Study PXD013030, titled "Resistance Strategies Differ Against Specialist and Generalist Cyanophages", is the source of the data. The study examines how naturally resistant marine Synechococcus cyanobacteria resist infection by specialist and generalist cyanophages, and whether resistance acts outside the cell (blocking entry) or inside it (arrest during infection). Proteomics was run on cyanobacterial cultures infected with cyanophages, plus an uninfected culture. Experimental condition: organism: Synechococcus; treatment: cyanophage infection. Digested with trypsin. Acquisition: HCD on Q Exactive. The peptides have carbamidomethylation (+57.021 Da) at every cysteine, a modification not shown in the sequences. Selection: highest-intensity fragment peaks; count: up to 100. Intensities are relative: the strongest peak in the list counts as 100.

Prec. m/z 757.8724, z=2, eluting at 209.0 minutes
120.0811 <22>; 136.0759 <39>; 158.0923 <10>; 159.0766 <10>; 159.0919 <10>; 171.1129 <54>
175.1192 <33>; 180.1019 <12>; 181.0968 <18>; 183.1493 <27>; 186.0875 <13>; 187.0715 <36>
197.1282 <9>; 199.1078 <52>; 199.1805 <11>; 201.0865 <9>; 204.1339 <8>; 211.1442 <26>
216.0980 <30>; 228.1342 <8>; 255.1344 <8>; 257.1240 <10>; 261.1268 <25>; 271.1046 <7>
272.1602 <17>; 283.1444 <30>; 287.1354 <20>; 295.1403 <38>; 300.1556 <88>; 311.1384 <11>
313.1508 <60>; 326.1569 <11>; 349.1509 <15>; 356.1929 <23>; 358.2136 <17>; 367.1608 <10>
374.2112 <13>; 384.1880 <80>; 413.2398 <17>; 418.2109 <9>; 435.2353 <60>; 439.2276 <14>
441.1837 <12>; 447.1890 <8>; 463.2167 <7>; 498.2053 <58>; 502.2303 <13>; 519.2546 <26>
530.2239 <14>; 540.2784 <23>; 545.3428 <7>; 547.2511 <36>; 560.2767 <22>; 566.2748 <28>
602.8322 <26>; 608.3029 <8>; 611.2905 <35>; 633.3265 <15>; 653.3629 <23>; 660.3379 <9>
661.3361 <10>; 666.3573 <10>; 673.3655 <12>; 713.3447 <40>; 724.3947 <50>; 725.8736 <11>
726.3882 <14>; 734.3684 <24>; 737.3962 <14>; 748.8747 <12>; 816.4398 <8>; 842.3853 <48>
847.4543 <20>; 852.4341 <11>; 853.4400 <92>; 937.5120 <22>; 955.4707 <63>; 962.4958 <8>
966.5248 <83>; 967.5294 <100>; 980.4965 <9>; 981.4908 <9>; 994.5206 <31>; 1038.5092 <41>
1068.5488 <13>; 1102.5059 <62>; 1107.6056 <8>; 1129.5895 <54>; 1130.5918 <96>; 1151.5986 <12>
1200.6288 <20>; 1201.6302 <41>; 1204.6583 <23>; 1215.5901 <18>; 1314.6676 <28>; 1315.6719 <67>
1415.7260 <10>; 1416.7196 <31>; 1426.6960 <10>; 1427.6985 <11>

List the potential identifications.
DALIM[Oxidation]LEFMPYR (high)

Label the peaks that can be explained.
120.0811 [immonium F]; 136.0759 [immonium Y]; 158.0923 [y1-NH3]; 159.0766 [a2]; 175.1192 [y1]; 187.0715 [b2]; 272.1602 [a3]; 300.1556 [b3]; 374.2112 [internal-LIM[Oxidation]]; 413.2398 [b4]; 418.2109 [y3-NH3]; 435.2353 [y3]; 560.2767 [b5]; 566.2748 [y4]; 608.3029 [y9++]; 673.3655 [b6]; 713.3447 [y5]; 725.8736 [precursor-CH4SO++]; 748.8747 [precursor-H2O++]; 842.3853 [y6]; 955.4707 [y7]; 1038.5092 [y8-CH4SO]; 1102.5059 [y8]; 1151.5986 [y9-CH4SO]; 1215.5901 [y9]